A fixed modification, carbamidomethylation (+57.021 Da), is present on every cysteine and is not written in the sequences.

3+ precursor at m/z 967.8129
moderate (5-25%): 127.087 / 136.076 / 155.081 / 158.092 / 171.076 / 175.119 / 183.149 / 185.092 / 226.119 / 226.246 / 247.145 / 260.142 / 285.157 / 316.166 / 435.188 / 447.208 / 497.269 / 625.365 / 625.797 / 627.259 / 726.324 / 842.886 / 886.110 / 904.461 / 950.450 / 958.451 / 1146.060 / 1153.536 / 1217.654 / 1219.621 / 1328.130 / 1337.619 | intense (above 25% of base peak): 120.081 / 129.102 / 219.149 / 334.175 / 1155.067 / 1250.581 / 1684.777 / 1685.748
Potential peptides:
1) FVSMKPQGTLKPSYSPGEQIVYECR: 0.90
Modifications: only the fixed ones | Elemental formula: C129H201N33O39S2 | Monoisotopic mass: 2900.4201 Da | Matched intensity: 74% | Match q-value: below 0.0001 | Measured neutral mass: 2900.417 Da | Order not shown by the fragments: F1-V2, M4-K5, P6-K11, P12-Y14, G17-I20, E23-C24
Peaks accounted for: Imm-F 120.08, internal PG-CO 127.09, Imm-Y 136.08, internal PG 155.08, y1-NH3 158.09, y1 175.12, internal PS 185.09, a2 219.15, internal PQ 226.12, b2 247.15, internal MK 260.14, b3-H2O 316.17, b3 334.18, internal PSYS 435.19, b4-H2O 447.21, internal PQGTL 497.27, internal PQGTLK 625.37, y10^2 625.80, y4 627.26, y5 726.32, y14^2 842.89, y7-NH3 950.45, y20-H2O^2 1146.06, y9 1153.54, y20^2 1155.07, b11 1217.65, b22^2 1219.62, y10 1250.58, y23^2 1328.13, y11 1337.62, y14 1684.78

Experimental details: Proteins were subjected to digestion with trypsin. Instrument of acquisition: Orbitrap Exploris 480.